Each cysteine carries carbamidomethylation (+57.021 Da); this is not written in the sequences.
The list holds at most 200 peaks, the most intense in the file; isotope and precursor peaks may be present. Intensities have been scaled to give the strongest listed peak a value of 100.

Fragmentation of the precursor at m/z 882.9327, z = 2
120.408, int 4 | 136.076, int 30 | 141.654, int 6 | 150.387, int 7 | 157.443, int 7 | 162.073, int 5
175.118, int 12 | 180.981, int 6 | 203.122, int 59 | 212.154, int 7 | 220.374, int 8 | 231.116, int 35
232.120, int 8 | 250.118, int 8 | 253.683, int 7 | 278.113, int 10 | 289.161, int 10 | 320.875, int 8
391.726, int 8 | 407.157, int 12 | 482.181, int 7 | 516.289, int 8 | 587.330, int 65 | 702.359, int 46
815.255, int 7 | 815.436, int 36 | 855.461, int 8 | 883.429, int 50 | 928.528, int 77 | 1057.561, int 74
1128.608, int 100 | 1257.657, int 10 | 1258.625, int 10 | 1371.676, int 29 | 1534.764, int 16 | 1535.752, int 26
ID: MVYNEAELLDANINR (confident, 99%)
Modifications: none; Chemical formula: C75H121N21O26S; Calculated mass: 1763.8512 Da; Share of listed intensity explained: 78%; Bond coverage: 12 of 14; Protein match: Neutral ceramidase (LOC113497718, A0A7E5VXZ3); Organism: Trichoplusia ni; Observed mass: 1763.851 Da; Stretches of unproven order: M1-V2, N12-I13
Matched peaks: 136.076 -> Imm-Y, 175.118 -> y1+, 203.122 -> a2+, 231.116 -> b2+, 232.120 -> b2+ isotope, 250.118 -> int(YN-CO), 278.113 -> int(YN), 289.161 -> y2+, 407.157 -> int(YNE), 516.289 -> y4+, 587.330 -> y5+, 702.359 -> y6+, 815.436 -> y7+, 928.528 -> y8+, 1057.561 -> y9+, 1128.608 -> y10+, 1257.657 -> y11+, 1371.676 -> y12+, 1534.764 -> y13+

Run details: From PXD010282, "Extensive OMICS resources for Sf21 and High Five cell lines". Organisms in this study: Spodoptera frugiperda and Trichoplusia ni. Recorded for this sample: strain: High Five; material: cells; extract: tryptic peptides, high pH reversed-phase prefractionated; method: MaxQuant Andromeda peak list, HCD FTMS. Enzyme: trypsin. The software merged each recognised isotope cluster into one peak at charge 1.